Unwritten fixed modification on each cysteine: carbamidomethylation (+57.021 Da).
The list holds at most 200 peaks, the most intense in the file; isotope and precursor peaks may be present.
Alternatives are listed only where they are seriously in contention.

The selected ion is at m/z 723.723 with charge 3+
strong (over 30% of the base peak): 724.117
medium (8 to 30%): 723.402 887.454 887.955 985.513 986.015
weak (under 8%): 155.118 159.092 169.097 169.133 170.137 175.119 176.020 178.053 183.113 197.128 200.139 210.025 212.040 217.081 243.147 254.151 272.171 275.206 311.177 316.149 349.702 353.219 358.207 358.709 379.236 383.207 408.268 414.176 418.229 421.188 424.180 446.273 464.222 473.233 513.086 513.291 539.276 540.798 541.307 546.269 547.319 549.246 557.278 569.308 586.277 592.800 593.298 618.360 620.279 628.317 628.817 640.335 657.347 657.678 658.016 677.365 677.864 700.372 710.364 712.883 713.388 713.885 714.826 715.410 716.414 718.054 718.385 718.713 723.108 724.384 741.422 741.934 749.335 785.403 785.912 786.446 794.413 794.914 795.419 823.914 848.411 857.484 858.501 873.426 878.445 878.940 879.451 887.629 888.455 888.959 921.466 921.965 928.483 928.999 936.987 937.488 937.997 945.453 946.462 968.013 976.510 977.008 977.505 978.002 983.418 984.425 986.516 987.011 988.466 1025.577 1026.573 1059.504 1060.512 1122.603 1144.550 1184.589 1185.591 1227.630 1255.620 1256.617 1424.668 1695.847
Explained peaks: 275.206 = y2, 446.273 = y4, 547.319 = y5, 618.360 = y6, 715.410 = y7, 358.207 = y7^2, 786.446 = y8, 857.484 = y9, 1025.577 = y11, 513.291 = y11^2, 677.365 = y14^2, 712.883 = y15^2, 794.413 = y16^2, 887.454 = y17^2, 936.987 = y18^2, 985.513 = y19^2, 657.347 = y19^3, 200.139 = b2, 640.335 = y13-17^2, 785.403 = y16-18^2, 878.445 = y17-18^2, 878.940 = y17-17^2, 928.483 = y18-17^2, 976.510 = y19-18^2, 977.008 = y19-17^2, 183.113 = b2-17, 379.236 = b4-17, 718.054 = p-17^3, 169.097 = internal PA, 169.133 = internal PV-28, 197.128 = internal PV, 243.147 = internal NK, 383.207 = internal PVW, 421.188 = internal WYA, 546.269 = internal PVWY, 159.092 = imm W, 170.137 = internal PV-28 isotope, 358.709 = y7^2 isotope, 657.678 = y19^3 isotope, 658.016 = y19^3 2nd isotope, 677.864 = y14^2 isotope, 713.388 = y15^2 isotope, 713.885 = y15^2 2nd isotope, 716.414 = y7 isotope, 718.385 = p-17^3 isotope, 718.713 = p-17^3 2nd isotope, 785.912 = y16-18^2 isotope, 794.914 = y16^2 isotope, 795.419 = y16^2 2nd isotope, 887.955 = y17^2 isotope, 888.455 = y17^2 2nd isotope, 888.959 = y17^2 3rd isotope, 937.488 = y18^2 isotope, 937.997 = y18^2 2nd isotope, 977.505 = y19-17^2 isotope, 978.002 = y19-17^2 2nd isotope, 986.015 = y19^2 isotope, 986.516 = y19^2 2nd isotope, 987.011 = y19^2 3rd isotope, 1026.573 = y11 isotope
Suggested sequence: AKPVWYAGRDPAAAPATGNKK
P(correct): 99%
Alternative assignments: none in contention
Molecular formula: C98H153N29O27
Bond coverage: 14 of 20
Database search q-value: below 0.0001

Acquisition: The study's record names Homo sapiens and Mus musculus. Cleaved with trypsin. The experiment used Q Exactive as its mass spectrometer.